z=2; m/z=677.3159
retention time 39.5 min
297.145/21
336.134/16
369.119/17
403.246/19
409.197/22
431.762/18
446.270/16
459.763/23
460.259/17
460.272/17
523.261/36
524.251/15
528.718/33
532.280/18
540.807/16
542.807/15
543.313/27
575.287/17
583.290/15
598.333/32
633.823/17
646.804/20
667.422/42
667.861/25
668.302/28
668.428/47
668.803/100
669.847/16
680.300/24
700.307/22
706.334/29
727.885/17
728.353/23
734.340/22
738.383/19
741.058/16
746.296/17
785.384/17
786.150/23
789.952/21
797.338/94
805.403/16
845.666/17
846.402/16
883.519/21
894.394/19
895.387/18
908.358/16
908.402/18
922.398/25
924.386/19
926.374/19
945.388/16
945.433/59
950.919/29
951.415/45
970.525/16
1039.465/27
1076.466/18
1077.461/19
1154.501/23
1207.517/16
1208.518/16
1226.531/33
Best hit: KADLEGAMEMMK
Posterior probability: 99%
Modifications: none | Share of listed intensity explained: 29% | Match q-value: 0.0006 | Taxon: Candidatus Lokiarchaeum | Precursor neutral mass: 1352.617 Da | Order not shown by the fragments: K1-A2, G6-E9
Assigned peaks: 409.197 [y3], 668.302 [p-H2O 2+], 668.803 [p-NH3 2+], 797.338 [y7], 908.358 [y8-H2O], 926.374 [y8], 945.433 [b9], 1039.465 [y9], 1076.466 [b10], 1077.461 [b10 13C], 1154.501 [y10], 1207.517 [b11], 1208.518 [y11-NH3]

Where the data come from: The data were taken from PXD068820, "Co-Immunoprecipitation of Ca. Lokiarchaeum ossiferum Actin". The sample material stems from Candidatus Lokiarchaeum ossiferum. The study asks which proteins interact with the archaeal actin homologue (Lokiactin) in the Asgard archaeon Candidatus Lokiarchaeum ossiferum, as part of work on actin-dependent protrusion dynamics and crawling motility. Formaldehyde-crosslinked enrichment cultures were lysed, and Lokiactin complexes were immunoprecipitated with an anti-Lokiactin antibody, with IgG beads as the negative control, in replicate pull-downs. Proteins were digested with trypsin. Instrument = timsTOF HT.